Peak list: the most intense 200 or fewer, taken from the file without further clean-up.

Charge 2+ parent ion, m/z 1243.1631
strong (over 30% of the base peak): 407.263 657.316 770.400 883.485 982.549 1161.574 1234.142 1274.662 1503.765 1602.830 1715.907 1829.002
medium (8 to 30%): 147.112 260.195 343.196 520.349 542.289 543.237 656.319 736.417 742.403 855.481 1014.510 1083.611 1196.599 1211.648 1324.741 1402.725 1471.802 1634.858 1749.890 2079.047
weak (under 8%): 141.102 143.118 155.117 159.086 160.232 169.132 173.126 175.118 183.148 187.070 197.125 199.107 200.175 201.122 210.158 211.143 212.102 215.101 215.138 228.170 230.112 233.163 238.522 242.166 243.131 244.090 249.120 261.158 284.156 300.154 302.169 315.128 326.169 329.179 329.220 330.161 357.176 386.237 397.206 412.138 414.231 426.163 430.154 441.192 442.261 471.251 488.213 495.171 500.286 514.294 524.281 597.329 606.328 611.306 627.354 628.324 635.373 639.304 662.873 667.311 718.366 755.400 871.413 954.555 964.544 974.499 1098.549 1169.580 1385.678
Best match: KVDAGADLIVTQLFYDTDIFLK, probability 0.99
Molecular formula: C116H181N25O35 | Monoisotopic mass: 2484.3152 Da | Mass error: -1.4 ppm | Backbone bonds with an ion: 20 of 21 | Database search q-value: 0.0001 | Protein match: Methylenetetrahydrofolate reductase (NADH) 1 (MTHFR1, Q9SE60) | Protein positions: 182-203 | Protein's organism: Arabidopsis thaliana | Stretches of unproven order: K1-V2
Fragment annotation: y1 = 147.112; int VT-CO = 173.126; int DA = 187.070; a2 = 200.175; int VT = 201.122; b2-H2O = 210.158; b2-NH3 = 211.143; int TQ-H2O = 212.102; int VD = 215.101; b2 = 228.170; int TQ = 230.112; int LF-CO = 233.163; int DAG = 244.090; y2 = 260.195; int LF = 261.158; int ADL = 300.154; int DAGA = 315.128; b3-NH3 = 326.169; int VTQ = 329.179; int TDI = 330.161; b3 = 343.196; int GADL = 357.176; a4 = 386.237; b4-NH3 = 397.206; y3 = 407.263; b4 = 414.231; int FYD = 426.163; int IVTQ = 442.261; b5 = 471.251; int YDTD = 495.171; a6 = 514.294; y4 = 520.349; b6-H2O = 524.281; b6 = 542.289; b12-H2O++ = 597.329; b12++ = 606.328; y5 = 635.373; b7-H2O = 639.304; b7 = 657.316; b13++ = 662.873; y6 = 736.417; a8 = 742.403; b8 = 770.400; b9 = 883.485; a10 = 954.555; b10-H2O = 964.544; b10 = 982.549; y8 = 1014.510; b11 = 1083.611; y9 = 1161.574; b12 = 1211.648; prec-H2O++ = 1234.142; y10 = 1274.662; b13 = 1324.741; y11-NH3 = 1385.678; y11 = 1402.725; b14 = 1471.802; y12 = 1503.765; y13 = 1602.830; b15 = 1634.858; y14 = 1715.907; b16 = 1749.890; y15 = 1829.002; b19 = 2079.047

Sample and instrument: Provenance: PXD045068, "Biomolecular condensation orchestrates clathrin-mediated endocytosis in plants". Material from Arabidopsis thaliana was analysed. Recorded for this sample: strain: PSB-D; material: cell suspension culture. Proteins were cut into peptides with trypsin. Instrument | Q Exactive.